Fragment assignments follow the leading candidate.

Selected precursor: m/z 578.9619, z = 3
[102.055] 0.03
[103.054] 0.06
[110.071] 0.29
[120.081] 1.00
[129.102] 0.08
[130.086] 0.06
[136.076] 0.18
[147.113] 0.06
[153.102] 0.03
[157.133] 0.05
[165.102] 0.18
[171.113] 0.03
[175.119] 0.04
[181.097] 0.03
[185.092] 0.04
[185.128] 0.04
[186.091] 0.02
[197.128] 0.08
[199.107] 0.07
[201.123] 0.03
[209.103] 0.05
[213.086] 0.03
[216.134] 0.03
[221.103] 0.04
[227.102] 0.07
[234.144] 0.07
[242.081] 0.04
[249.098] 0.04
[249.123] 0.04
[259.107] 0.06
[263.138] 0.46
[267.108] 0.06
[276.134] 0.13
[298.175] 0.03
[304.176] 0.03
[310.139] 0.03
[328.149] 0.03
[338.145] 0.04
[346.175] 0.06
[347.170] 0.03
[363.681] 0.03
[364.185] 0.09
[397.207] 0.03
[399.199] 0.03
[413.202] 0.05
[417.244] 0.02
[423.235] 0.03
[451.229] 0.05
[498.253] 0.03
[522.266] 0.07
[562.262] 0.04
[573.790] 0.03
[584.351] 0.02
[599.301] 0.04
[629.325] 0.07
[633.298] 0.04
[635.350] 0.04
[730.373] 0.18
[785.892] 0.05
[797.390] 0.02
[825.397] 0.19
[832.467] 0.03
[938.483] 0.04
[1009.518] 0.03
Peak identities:
| m/z | ion |
|---|---|
| 120.081 | imm F |
| 110.071 | imm H |
| 825.397 | y7 |
| 730.373 | y13²⁺ |
| 136.076 | imm Y |
| 276.134 | b2 |
| 129.102 | y1-H2O |
| 227.102 | PE internal |
| 234.144 | y2 |
| 199.107 | y3²⁺ |
| 147.113 | y1 |
| 259.107 | b2-NH3 |
| 130.086 | y1-NH3 |
| 267.108 | EH internal |
| 413.202 | y7²⁺ |
| 209.103 | HA internal |
| 451.229 | ALEH internal |
| 157.133 | AL-CO internal |
| 249.098 | EH-H2O internal |
| 599.301 | y5 |
| 938.483 | y8 |
| 185.128 | AL internal |
| 338.145 | EHA internal |
| 397.207 | y3 |
| 399.199 | b7²⁺ |
| 347.170 | b3 |
| 1009.518 | y9 |
| 216.134 | y2-H2O |
| 102.055 | imm E |
| 310.139 | PET-H2O internal |
| 363.681 | b6²⁺ |
| 498.253 | y4 |
| 328.149 | PET internal |
| 573.790 | y10²⁺ |
| 797.390 | b7 |
Peptide matches:
  FQALEHALPETTYSK (confidence 0.99)
Mods: none
Monoisotopic mass: 1733.8625 Da
Backbone bonds with an ion: 11 of 14
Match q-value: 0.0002
Neutral mass: 1733.864 Da

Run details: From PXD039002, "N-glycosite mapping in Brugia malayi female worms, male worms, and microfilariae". organism=Brugia malayi. Sample conditions: material: microfilariae; time: microfilariae; treatment: PNGase F deglycosylation in 18O water; extract: total tryptic peptides (no enrichment). The protease here was trypsin. Instrument = Q Exactive; fragmentation = HCD.